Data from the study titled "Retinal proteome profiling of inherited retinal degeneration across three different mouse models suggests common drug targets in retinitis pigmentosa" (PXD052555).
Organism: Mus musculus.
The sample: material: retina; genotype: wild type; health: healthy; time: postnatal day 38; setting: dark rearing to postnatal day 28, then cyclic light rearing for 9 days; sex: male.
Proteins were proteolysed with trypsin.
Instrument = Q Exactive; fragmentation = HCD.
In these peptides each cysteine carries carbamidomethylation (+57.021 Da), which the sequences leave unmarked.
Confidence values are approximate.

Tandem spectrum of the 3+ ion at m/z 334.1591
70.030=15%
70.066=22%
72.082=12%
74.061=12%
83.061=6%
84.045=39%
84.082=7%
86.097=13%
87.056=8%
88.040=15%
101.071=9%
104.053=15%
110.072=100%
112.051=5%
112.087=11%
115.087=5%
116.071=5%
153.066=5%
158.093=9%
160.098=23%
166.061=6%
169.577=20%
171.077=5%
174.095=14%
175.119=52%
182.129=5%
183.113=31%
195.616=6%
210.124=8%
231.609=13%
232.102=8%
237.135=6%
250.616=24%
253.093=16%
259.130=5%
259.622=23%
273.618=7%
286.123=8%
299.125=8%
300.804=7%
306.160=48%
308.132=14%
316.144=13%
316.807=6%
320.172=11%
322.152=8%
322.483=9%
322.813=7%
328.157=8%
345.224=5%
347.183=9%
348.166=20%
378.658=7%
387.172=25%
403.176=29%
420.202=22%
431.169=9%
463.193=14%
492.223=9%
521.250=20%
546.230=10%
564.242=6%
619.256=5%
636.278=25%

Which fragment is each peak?
y1	175.119
y2	306.160
y3	420.202
y4	521.250
y5	636.278
y6++	387.172
y1-NH3	158.093
y3-NH3	403.176
y5-NH3	619.256
y6-NH3++	378.658
b2-H2O	210.124
b3-H2O	347.183
b3-NH3	348.166
b3-H2O++	174.095
b4-NH3	463.193
b4-H2O++	231.609
b4-NH3++	232.102
b5-NH3	564.242
a1	101.071
parent-H2O+++	328.157
internal VH	237.135
internal HD	253.093
immonium V	72.082
immonium T	74.061
immonium Q-NH3	84.045
immonium N	87.056
immonium D	88.040
immonium M	104.053
immonium H	110.072
immonium R-NH3	112.087

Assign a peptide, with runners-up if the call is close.
QVHDTNMR (confidence 0.99)

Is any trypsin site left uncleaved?
The peptide contains none.

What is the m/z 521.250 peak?
m/z 521.250, ion y4, the last 4 residues (TNMR), charge 1+.